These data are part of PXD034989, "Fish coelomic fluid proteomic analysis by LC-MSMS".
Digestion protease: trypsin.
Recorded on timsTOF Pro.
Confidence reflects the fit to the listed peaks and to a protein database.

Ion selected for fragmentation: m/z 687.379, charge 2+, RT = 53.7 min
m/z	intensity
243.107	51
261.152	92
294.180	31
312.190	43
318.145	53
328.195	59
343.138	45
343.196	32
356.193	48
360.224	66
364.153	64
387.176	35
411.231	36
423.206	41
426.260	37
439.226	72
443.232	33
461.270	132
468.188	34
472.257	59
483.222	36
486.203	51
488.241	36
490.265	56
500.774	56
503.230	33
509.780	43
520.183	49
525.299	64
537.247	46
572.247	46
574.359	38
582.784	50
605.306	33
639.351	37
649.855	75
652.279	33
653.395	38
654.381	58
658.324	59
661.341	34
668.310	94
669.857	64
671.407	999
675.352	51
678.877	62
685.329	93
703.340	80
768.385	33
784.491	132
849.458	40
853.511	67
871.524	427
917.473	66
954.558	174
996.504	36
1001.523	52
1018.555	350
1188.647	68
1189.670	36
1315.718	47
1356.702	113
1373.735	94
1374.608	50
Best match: GQGLM(+15.99)SLPLTVNK
Estimated confidence: 99%
Share of listed intensity explained: 72%
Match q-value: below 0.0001
Fragment matches: 243.107 = b3 | 261.152 = y2 | 294.180 = int(PLT-H2O) | 312.190 = int(PLT) | 318.145 = int(GLM(+15.99)) | 328.195 = a4 | 343.196 = y3-NH3 | 356.193 = b4 | 360.224 = y3 | 439.226 = b5-CH4SO | 461.270 = y4 | 486.203 = b5-NH3 | 500.774 = y9-H2O++ | 503.230 = b5 | 509.780 = y9++ | 525.299 = int(PLTVN) | 572.247 = b6-H2O | 574.359 = y5 | 649.855 = y12-H2O++ | 653.395 = y6-H2O | 654.381 = y6-NH3 | 671.407 = y6 | 675.352 = a7 | 685.329 = b7-H2O | 703.340 = b7 | 784.491 = y7 | 853.511 = y8-H2O | 871.524 = y8 | 954.558 = y9-CH4SO | 996.504 = b10-H2O | 1001.523 = y9-NH3 | 1018.555 = y9 | 1188.647 = y11 | 1373.735 = p